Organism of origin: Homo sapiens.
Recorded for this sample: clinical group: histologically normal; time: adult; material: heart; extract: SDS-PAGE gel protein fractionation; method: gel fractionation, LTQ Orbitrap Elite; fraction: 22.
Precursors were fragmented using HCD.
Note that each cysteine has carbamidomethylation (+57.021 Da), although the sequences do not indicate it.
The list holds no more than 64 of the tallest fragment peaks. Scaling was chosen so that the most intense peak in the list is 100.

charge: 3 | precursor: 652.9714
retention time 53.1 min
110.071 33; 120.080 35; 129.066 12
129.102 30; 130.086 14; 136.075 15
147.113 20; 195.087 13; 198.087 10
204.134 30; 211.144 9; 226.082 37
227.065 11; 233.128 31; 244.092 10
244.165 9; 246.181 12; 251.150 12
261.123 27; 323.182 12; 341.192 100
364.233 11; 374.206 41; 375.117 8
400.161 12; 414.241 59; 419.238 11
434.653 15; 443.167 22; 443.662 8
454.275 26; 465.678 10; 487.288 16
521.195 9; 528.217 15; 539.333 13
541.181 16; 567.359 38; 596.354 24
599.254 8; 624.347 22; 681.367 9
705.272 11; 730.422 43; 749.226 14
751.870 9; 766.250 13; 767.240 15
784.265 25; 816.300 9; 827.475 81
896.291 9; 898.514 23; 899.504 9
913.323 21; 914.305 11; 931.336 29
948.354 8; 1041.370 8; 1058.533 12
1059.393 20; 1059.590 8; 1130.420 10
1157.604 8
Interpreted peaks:
mz,ion
147.113,y1
204.134,y2
341.192,y3
454.275,y4
567.359,y5
730.422,y6
827.475,y7
414.241,y7^2
898.514,y8
244.092,b2
784.265,b6
931.336,b7
1059.393,b8
1130.420,b9
129.102,y1-H2O
130.086,y1-NH3
323.182,y3-H2O
226.082,b2-H2O
227.065,b2-NH3
766.250,b6-H2O
767.240,b6-NH3
913.323,b7-H2O
914.305,b7-NH3
521.195,b8-H2O^2
195.087,internal HG
233.128,internal PY-CO
251.150,internal LH
261.123,internal PY
364.233,internal LLH
374.206,internal PYL
400.161,internal HDF
487.288,internal PYLL
528.217,internal QHDF
541.181,internal CQHD
624.347,internal PYLLH
681.367,internal PYLLHG
110.071,immonium H
120.080,immonium F
136.075,immonium Y
What it could be:
* [+42.0106]-SNCQHDFQAPYLLHGK (confidence 0.99)
Mods: acetylation on the N-terminus; Chemical formula: C86H125N25O26S; Calculated mass: 1955.8948 Da; Intensity explained: 78%; Backbone bonds with an ion: 11 of 15; Taxon: Homo sapiens; Stretches of unproven order: S1-N2, C3-D6